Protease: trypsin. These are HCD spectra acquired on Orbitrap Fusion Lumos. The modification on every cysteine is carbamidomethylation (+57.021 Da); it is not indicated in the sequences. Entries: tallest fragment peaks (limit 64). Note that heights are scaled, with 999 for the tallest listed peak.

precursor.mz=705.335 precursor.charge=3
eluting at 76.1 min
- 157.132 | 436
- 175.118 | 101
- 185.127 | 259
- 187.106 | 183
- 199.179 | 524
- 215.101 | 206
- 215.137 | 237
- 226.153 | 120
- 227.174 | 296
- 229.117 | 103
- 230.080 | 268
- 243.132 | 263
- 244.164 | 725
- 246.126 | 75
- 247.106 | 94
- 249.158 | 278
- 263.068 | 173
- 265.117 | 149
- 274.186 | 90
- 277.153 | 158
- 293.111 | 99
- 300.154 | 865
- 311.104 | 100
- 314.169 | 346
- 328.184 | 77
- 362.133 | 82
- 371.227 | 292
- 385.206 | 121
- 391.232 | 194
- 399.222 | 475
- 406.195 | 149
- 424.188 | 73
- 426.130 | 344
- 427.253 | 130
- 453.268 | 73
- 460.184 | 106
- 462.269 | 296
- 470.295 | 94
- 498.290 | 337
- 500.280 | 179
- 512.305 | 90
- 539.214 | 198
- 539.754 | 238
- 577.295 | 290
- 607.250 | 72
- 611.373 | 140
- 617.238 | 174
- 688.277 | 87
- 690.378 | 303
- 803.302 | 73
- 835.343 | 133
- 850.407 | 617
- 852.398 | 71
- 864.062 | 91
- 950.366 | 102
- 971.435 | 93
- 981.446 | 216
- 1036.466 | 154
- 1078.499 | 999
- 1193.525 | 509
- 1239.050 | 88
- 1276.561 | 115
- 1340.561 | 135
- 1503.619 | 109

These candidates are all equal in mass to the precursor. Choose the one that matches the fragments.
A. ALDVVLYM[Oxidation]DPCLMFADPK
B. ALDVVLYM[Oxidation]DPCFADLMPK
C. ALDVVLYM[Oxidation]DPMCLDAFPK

Candidate C.

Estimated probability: 0.99
Peak labels:
mz,ion
1078.499,y_9
300.154,b_3
244.164,y_2
850.407,y_7
1193.525,y_10
399.222,b_4
157.132,a_2
314.169,internal DVV
426.130,internal YM[Oxidation]D
498.290,b_5
690.378,y_6
462.269,y_4
371.227,a_4
577.295,y_5
249.158,internal LY-CO
185.127,b_2
539.754,y_9++
981.446,y_8
215.101,internal DV
539.214,internal LYM[Oxidation]D
391.232,y_3
187.106,internal DV-CO
617.238,internal PMCLD
263.068,internal M[Oxidation]D
277.153,internal LY
611.373,b_6
1340.561,y_11
427.253,internal LDVV
226.153,y_2-H2O
1276.561,y_11-CH4SO
1503.619,y_12
460.184,internal CLDA
229.117,internal LD
311.104,internal YM[Oxidation]
470.295,a_5
688.277,internal PMCLDA
328.184,internal LDV
424.188,internal LYM[Oxidation]